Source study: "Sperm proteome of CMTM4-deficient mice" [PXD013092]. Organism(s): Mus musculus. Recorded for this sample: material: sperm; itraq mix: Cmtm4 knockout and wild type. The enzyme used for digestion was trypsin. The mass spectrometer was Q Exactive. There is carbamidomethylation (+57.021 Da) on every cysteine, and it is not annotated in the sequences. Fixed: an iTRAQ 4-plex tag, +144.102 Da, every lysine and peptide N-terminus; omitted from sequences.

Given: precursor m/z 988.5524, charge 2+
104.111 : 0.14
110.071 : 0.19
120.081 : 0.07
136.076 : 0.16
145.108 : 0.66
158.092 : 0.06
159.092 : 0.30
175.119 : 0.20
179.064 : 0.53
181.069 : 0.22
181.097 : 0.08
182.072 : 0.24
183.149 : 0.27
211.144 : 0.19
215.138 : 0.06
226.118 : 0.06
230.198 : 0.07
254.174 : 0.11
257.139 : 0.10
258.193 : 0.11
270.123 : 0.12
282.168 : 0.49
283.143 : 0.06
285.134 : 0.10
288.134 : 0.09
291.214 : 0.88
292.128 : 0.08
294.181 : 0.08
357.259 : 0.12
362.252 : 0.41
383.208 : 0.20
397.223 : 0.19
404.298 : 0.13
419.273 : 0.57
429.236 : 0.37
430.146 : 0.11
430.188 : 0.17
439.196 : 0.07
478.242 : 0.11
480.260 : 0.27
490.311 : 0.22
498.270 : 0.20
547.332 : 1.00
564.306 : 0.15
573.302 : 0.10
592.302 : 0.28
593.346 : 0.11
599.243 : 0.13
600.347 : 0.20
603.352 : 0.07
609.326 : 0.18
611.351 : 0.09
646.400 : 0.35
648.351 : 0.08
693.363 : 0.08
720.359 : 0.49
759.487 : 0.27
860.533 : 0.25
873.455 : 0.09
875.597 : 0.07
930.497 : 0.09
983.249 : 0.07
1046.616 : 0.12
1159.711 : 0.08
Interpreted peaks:
110.071  imm(H)
120.081  imm(F)
136.076  imm(Y)
145.108  whole tag
159.092  imm(W)
183.149  internal-PI-CO
211.144  internal-PI
215.138  internal-TL
226.118  internal-QP
254.174  a1
270.123  internal-WT-H2O
282.168  b1
288.134  internal-WT
291.214  y1
292.128  internal-YQ
362.252  y2
397.223  internal-PIW
419.273  y3
429.236  b2
439.196  internal-FYQ
490.311  y4
498.270  internal-PIWT
547.332  y5
564.306  a3
592.302  b3
611.351  internal-PIWTL
646.400  y6
720.359  b4
759.487  y7
860.533  y8
930.497  b6
1046.616  y9
Best match: HFYQPIWTLVGAGAK
ID confidence: 0.99
Mods: only the fixed ones | Molecular formula: C90[13C]6H142N22[15N]2O21 | Error: -1.1 ppm | Explained intensity: 67% | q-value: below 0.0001 | Protein's organism: Mus musculus | Residues whose order the peaks leave open: P5-I6